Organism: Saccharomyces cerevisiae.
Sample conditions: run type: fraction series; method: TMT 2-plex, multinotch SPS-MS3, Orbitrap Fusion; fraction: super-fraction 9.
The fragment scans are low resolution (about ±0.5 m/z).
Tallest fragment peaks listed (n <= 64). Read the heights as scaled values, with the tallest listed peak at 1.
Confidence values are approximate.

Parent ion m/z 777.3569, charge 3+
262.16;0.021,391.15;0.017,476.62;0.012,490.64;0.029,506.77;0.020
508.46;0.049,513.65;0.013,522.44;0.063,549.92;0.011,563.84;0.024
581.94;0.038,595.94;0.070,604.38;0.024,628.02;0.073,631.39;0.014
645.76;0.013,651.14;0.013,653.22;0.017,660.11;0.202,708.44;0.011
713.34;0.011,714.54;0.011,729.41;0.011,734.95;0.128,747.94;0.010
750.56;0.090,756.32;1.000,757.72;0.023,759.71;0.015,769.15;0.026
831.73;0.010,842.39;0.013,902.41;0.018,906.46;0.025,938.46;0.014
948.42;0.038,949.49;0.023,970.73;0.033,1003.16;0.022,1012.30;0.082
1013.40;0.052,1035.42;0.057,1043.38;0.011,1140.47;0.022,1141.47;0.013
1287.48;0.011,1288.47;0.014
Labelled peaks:
  660.11 b8++
  750.56 a4 or y6-H2O
  1012.30 y8
  595.94 b7++
  522.44 b6++
  1035.42 b14++
  1013.40 y8 M+1
  970.73 b13++
  906.46 b5
  1140.47 y9
  262.16 y2
  506.77 y8++
  1141.47 y9 M+1
Hits:
  [+229.1629]-QC[+57.0215]IM[+15.9949]QHFQPM[+15.9949]VYDESR	very strong
PTMs: a TMT 6/10/11-plex tag on the N-terminus, carbamidomethylation on C2, oxidation on M4 and oxidation on M10 | Formula: C96[13C]4H153N26[15N]O31S3 | Theoretical neutral mass: 2329.0492 Da | Error: -0.2 ppm | Matched intensity: 30% | Cleavages seen: 6 of 15 | Protein: Partitioning protein REP1 (REP1, P03871) | Measured neutral mass: 2329.049 Da | Order not fixed by the main ion series: Q1-Q5, P9-D13, S15-R16